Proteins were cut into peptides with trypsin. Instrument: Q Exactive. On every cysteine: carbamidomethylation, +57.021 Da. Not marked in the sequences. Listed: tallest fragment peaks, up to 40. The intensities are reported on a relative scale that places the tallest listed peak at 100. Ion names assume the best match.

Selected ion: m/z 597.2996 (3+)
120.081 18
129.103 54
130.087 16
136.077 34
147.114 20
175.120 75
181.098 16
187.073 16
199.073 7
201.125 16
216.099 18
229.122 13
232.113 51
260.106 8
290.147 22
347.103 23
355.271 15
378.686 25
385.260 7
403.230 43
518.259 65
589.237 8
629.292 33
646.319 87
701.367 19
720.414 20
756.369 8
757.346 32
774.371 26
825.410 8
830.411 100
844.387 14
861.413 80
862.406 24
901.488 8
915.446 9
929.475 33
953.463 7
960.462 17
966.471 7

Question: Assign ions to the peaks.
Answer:
830.41 b7
646.32 y5
861.41 y7
175.12 y1
518.26 y4
403.23 y3
629.29 y5-NH3
929.48 b8
757.35 y6-NH3
774.37 y6
378.69 y6-H2O 2+
347.10 internal ECG
290.15 y2
701.37 b6
216.10 internal SQ
187.07 internal GE
355.27 b3
844.39 y7-NH3
901.49 a8
756.37 y6-H2O

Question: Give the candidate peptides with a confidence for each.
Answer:
* KLLECGEVSQQDIDR [99%]

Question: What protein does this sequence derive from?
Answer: 2-oxoglutarate dehydrogenase, mitochondrial (At3g55410, F4IWV2), residues 531 to 545 (shared; other genes: 2).

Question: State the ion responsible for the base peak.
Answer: That peak, m/z 830.411, is b7: the first 7 residues (KLLECGE), charge 1+.

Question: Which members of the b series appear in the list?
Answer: b3, b6, b7 and b8.

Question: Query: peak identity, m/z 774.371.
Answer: m/z 774.371, ion y6, the last 6 residues (QQDIDR), charge 1+.